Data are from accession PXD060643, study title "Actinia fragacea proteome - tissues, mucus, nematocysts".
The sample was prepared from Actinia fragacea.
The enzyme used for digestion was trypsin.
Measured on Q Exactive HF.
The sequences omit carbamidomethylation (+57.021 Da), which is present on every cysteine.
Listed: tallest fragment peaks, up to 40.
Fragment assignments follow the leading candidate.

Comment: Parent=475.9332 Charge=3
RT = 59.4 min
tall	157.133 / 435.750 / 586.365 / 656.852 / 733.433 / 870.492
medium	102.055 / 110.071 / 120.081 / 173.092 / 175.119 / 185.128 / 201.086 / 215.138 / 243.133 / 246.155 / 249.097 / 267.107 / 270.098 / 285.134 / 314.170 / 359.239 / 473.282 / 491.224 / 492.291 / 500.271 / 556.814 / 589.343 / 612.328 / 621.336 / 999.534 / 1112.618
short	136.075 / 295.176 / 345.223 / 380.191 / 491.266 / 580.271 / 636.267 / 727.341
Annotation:
102.055	imm(E)
110.071	imm(H)
120.081	imm(F)
157.133	a2
173.092	internal AE-CO
175.119	y1
185.128	b2
201.086	internal AE
215.138	internal EL-CO
243.133	internal EL
246.155	y2
249.097	internal EH-H2O
267.107	internal EH
285.134	internal HF
314.170	b3
359.239	y3
380.191	internal LEH
435.750	y7 2+
473.282	y4
491.266	y8-H2O 2+
500.271	y8 2+
556.814	y9 2+
586.365	y5
612.328	y10-H2O 2+
621.336	y10 2+
656.852	y11 2+
733.433	y6
870.492	y7
999.534	y8
1112.618	y9
Leading candidate: IAELEHFLNLAR [0.99]
Share of listed intensity explained: 88%
Bonds covered: 11 of 11
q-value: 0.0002
Protein match: Major antigen-like (LOC116302485, A0A6P8ILG1)
Observed mass: 1424.778 Da